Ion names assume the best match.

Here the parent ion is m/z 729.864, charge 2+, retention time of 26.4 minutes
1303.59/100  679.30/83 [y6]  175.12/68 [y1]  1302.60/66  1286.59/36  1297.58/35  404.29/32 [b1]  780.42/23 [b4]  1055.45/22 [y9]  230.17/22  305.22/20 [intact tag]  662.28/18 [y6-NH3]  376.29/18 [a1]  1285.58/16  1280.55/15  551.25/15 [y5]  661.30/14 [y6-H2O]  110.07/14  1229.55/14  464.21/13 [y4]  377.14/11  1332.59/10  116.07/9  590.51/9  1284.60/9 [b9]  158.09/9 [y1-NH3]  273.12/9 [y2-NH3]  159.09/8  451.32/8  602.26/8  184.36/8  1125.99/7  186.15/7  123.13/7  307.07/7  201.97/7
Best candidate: (tmtpro)-VFNDQSSSDR (prob. 99%)
Elemental formula: C54[13C]7H96N16[15N]2O23
Calculated mass: 1457.7071 Da
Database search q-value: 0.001
Order not fixed by the main ion series: F2-D4, S7-D9

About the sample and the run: Taxon: Mus musculus. Recorded for this sample: material: medial prefrontal cortex. The peptides result from digestion with trypsin. MS used: Orbitrap Fusion Lumos.